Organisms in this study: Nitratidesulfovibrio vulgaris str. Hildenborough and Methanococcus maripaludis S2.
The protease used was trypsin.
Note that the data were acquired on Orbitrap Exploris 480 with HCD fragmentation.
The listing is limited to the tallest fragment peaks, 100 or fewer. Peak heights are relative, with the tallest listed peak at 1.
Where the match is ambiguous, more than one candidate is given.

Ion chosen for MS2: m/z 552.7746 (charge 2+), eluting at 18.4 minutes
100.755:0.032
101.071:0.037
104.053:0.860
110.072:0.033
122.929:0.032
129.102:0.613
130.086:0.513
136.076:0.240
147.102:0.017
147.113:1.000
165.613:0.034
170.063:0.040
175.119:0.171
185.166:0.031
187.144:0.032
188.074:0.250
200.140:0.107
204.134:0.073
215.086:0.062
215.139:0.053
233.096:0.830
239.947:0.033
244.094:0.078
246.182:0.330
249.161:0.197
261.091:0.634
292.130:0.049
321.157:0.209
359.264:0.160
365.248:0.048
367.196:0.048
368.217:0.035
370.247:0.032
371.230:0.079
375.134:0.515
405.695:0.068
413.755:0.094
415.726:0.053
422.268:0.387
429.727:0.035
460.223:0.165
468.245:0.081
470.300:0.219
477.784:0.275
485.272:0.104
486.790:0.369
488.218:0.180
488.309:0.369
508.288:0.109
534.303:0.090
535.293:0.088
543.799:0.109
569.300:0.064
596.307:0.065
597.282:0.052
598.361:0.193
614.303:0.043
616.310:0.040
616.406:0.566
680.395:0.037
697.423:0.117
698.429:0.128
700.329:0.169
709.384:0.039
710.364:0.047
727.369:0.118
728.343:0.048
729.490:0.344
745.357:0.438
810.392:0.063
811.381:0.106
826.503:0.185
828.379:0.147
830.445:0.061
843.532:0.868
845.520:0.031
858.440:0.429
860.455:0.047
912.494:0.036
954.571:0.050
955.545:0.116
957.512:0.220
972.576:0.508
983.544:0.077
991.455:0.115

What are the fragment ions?
147.113 → y1 +K
204.134 → y2 +G
367.196 → y3 +Y
468.245 → y4 +T
569.300 → y5 +T
700.329 → y6 +M
828.379 → y7 +Q
991.455 → y8 +Y
129.102 → y1-H2O
130.086 → y1-NH3
810.392 → y7-H2O
405.695 → y7-H2O++
249.161 → a2
101.071 → immonium Q
104.053 → immonium M
136.076 → immonium Y

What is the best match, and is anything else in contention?
IYQMTTYGK - 0.99
Apparently also in the isolation window: MENLKEIVK, 2+, precursor 552.31. Ions: y2 246.182, b2 261.091, y3 359.264, b3 375.134, b4 488.218, y4 488.309, b5 616.310, y5 616.406, y6 729.490, b6 745.357, y7 843.532, b7 858.440, b8 957.512, y8 972.576